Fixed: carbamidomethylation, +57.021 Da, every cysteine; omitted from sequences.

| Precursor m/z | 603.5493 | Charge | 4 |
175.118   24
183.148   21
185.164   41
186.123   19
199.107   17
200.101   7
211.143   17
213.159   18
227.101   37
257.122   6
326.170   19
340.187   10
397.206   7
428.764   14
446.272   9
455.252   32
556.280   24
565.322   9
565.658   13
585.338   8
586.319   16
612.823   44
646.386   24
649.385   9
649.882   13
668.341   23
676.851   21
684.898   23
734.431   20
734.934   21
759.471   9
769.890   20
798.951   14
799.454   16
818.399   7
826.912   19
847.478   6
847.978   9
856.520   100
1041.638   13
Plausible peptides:
#1 LVASECVNWQLSDLQAEHRR 90%
Elemental formula: C102H163N33O33S | Calculated monoisotopic mass: 2410.1812 Da | Mass error: -5.4 ppm | Backbone bonds with an ion: 8 of 19 | Taxon: Nitrospira moscoviensis | Precursor neutral mass: 2410.168 Da | Order not fixed by the main ion series: L1-V2, A3-V7, S12-D13, L14-R19
Fragment matches:
175.118   24 "y1"
183.148   21 "n/a"
185.164   41 "a2"
186.123   19 "n/a"
199.107   17 "n/a"
200.101   7 "n/a"
211.143   17 "n/a"
213.159   18 "b2"
227.101   37 "n/a"
257.122   6 "n/a"
326.170   19 "y5-NH3(2+)"
340.187   10 "n/a"
397.206   7 "n/a"
428.764   14 "n/a"
446.272   9 "n/a"
455.252   32 "y7(2+)"
556.280   24 "y9(2+)"
565.322   9 "n/a"
565.658   13 "n/a"
585.338   8 "n/a"
586.319   16 "n/a"
612.823   44 "y10(2+)"
646.386   24 "n/a"
649.385   9 "n/a"
649.882   13 "n/a"
668.341   23 "y11-NH3(2+)"
676.851   21 "y11(2+)"
684.898   23 "n/a"
734.431   20 "n/a"
734.934   21 "n/a"
759.471   9 "n/a"
769.890   20 "y12(2+)"
798.951   14 "n/a"
799.454   16 "n/a"
818.399   7 "y13-NH3(2+)"
826.912   19 "y13(2+)"
847.478   6 "n/a"
847.978   9 "n/a"
856.520   100 "n/a"
1041.638   13 "n/a"
Further peaks fit a co-eluting peptide: LPEVAGAQGKPLSISALR, 3+, precursor 603.02. Ions: b2 211.143, b3 340.187, y4 446.272, y6 646.386, y7 759.471, y8 856.520, y10 1041.638

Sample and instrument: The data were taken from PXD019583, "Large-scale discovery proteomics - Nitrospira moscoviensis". organism=Nitrospira moscoviensis. Experimental condition: run type: fraction series; strain: M-1; genome: NZ_CP011801.1; material: cells; medium: NOB mineral salts medium with nitrite; setting: membrane bioreactor, steady state; extract: soluble protein fraction, high pH reversed-phase fractionated; fraction: high pH fraction 6. Proteins were proteolysed with trypsin. Acquisition instrument: Q Exactive.